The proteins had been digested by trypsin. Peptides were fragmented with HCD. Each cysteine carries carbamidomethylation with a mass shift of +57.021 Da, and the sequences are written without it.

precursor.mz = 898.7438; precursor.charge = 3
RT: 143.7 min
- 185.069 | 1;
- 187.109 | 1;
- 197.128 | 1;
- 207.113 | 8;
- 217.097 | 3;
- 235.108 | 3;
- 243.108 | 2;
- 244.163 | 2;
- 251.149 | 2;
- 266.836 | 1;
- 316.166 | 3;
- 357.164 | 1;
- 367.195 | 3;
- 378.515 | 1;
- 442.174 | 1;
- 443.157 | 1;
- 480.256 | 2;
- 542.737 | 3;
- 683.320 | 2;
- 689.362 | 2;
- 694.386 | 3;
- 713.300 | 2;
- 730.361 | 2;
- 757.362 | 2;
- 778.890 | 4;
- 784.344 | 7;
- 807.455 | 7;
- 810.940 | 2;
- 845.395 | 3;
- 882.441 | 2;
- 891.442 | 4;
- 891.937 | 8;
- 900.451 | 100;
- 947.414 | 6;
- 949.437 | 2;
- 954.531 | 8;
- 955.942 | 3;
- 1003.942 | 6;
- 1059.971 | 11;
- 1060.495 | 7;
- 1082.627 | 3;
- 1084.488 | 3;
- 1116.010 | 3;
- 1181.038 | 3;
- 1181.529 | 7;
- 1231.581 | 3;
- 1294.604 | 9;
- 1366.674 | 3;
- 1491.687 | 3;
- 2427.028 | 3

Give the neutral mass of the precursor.
The value is 2693.210 Da, the product of (m/z − 1.00728) and 3.

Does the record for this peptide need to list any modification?
No, nothing to report.

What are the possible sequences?
FSVNQLDSDHWAPIHYACWYGK, probability 0.99

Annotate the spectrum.
367.20 -> y3, 713.30 -> y5, 357.16 -> y5++, 784.34 -> y6, 947.41 -> y7, 1084.49 -> y8, 542.74 -> y8++, 1294.60 -> y10, 683.32 -> y11++, 1059.97 -> y17++, 1181.04 -> y19++, 235.11 -> b2, 689.36 -> b6, 955.94 -> b16++, 187.11 -> y2-NH3, 217.10 -> b2-H2O, 316.17 -> b3-H2O, 207.11 -> a2

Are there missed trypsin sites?
None.

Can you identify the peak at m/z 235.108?
The annotation at m/z 235.108 is b2, which stands for the first 2 residues (FS), charge 1+.

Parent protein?
Krev interaction trapped protein 1 (KRIT1, O00522), residues 312 to 333.